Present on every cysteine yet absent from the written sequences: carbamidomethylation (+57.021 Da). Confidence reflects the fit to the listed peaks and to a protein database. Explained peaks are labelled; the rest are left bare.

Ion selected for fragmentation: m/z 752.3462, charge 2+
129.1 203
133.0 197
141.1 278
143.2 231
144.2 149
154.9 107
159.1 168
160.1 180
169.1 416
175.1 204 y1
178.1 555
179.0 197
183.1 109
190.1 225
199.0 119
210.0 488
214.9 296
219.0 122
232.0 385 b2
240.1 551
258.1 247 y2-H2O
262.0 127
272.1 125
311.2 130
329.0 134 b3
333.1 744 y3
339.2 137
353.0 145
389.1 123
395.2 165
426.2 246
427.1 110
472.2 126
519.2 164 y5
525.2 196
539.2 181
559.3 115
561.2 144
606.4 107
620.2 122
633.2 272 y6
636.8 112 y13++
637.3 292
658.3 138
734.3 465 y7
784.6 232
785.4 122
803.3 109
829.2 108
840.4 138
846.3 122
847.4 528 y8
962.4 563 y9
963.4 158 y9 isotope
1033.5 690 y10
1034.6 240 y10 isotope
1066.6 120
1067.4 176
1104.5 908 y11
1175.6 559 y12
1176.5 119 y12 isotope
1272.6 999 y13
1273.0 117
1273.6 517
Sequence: ACPAAADLTNADGTR
Probability: 0.99
Formula: C59H98N20O24S
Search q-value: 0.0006
Order not shown by the fragments: A1-C2, A11-D12, G13-T14

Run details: For digestion, trypsin was used. MS/MS fragmentation: HCD. Fragment masses are of low resolution, good to about 0.5 m/z.